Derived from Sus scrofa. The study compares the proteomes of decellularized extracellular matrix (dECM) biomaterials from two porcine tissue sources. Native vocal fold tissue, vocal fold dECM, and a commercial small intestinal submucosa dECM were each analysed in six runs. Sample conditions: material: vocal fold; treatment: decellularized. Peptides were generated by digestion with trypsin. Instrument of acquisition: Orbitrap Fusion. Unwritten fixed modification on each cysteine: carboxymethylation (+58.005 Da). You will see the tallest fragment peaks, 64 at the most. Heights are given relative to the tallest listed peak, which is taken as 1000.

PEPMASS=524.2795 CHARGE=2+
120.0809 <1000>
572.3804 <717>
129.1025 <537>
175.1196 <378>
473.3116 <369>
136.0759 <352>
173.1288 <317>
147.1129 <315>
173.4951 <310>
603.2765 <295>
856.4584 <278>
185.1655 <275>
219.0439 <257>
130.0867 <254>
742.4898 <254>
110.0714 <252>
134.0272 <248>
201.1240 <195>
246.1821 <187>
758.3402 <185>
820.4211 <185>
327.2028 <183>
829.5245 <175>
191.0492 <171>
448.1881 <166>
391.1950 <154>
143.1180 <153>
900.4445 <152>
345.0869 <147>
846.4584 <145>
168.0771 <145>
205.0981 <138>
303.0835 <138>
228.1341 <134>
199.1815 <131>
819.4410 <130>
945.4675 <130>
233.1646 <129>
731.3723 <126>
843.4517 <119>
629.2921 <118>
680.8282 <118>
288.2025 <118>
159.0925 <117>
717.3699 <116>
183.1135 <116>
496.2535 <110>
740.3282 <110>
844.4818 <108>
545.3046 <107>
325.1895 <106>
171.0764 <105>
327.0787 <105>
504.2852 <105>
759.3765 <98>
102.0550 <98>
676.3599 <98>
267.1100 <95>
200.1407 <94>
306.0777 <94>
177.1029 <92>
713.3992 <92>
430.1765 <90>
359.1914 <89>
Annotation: 572.3804 y6; 129.1025 y1-H2O; 473.3116 y5; 147.1129 y1; 219.0439 b2; 130.0867 y1-NH3; 742.4898 y8; 134.0272 a1; 246.1821 y2; 327.2028 int(GIVG); 829.5245 y9; 191.0492 a2; 345.0869 b4-H2O; 228.1341 int(VGA); 306.0777 b3
Interpretation: CGSGIVGAVVK 0.99
Modifications: only the fixed ones
Calculated monoisotopic mass: 1046.5430 Da
Mass error: +1.4 ppm
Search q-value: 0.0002
Neutral mass: 1046.544 Da